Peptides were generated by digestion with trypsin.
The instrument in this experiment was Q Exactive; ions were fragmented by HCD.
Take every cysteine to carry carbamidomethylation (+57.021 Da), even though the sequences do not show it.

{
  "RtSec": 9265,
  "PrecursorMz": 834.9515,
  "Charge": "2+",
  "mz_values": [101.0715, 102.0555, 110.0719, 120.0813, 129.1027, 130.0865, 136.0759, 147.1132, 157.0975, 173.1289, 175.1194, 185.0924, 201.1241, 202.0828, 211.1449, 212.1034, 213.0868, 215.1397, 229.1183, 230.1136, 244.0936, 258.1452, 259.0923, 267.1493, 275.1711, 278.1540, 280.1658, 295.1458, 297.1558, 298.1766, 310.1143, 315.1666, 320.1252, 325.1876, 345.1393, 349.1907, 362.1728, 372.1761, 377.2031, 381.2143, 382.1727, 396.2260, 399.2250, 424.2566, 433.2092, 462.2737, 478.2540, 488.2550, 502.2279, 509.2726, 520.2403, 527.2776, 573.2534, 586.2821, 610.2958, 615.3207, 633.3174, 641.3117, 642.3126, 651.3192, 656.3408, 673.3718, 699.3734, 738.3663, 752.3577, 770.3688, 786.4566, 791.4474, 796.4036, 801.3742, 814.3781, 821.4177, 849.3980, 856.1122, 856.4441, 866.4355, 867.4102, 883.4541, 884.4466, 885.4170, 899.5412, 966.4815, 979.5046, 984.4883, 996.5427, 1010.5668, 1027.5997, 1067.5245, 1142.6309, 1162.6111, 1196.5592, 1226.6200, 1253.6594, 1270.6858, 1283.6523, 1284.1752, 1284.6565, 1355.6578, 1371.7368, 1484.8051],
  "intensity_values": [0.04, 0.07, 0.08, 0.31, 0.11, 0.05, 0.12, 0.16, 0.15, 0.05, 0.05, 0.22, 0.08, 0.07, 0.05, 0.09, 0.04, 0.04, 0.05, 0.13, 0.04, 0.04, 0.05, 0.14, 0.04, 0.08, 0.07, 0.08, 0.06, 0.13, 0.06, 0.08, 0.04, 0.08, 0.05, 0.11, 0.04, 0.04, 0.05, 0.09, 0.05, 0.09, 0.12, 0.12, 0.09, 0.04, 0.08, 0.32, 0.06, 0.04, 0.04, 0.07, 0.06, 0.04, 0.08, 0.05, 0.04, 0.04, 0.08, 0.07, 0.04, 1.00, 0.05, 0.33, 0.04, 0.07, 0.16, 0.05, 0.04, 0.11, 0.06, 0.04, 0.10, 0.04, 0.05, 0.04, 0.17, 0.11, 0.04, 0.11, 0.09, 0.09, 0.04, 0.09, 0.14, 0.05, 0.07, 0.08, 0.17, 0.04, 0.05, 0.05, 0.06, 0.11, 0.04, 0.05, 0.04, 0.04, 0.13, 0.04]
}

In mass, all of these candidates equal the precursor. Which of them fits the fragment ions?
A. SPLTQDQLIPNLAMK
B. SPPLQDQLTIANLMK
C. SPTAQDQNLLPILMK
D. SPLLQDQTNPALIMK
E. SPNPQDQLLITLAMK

The answer is A, SPLTQDQLIPNLAMK.

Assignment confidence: 99%
Ions assigned:
- y1 +K, 147.1132
- y2 +M, 278.1540
- y3 +A, 349.1907
- y4 +L, 462.2737
- y6 +PN, 673.3718
- y7 +I, 786.4566
- y8 +L, 899.5412
- y9 +Q, 1027.5997
- y10 +D, 1142.6309
- y11 +Q, 1270.6858
- y12 +T, 1371.7368
- y13 +L, 1484.8051
- b2 +SP, 185.0924
- b3 +L, 298.1766
- b4 +T, 399.2250
- b6 +QD, 642.3126
- b7 +Q, 770.3688
- b8 +L, 883.4541
- b9 +I, 996.5427
- y1-H2O, 129.1027
- y1-NH3, 130.0865
- y6-NH3, 656.3408
- y9-NH3, 1010.5668
- y11-NH3, 1253.6594
- b3-H2O, 280.1658
- b4-H2O, 381.2143
- b5-H2O, 509.2726
- b7-H2O, 752.3577
- b8-NH3, 866.4355
- b9-NH3, 979.5046
- a2, 157.0975
- internal PL, 211.1449
- internal PN, 212.1034
- internal LT, 215.1397
- internal TQ, 230.1136
- internal QD, 244.0936
- internal IPN, 325.1876
- internal TQD, 345.1393
- internal PNLA, 396.2260
- Q immonium, 101.0715
Likely co-fragmented peptide: FFSPTYAFAGSEETVEPYTTEK [z=3] - b2 295.1458, y3 377.2031, y4 478.2540, y5 641.3117, y6 738.3663, b7 814.3781, y7 867.4102, y8 966.4815, y9 1067.5245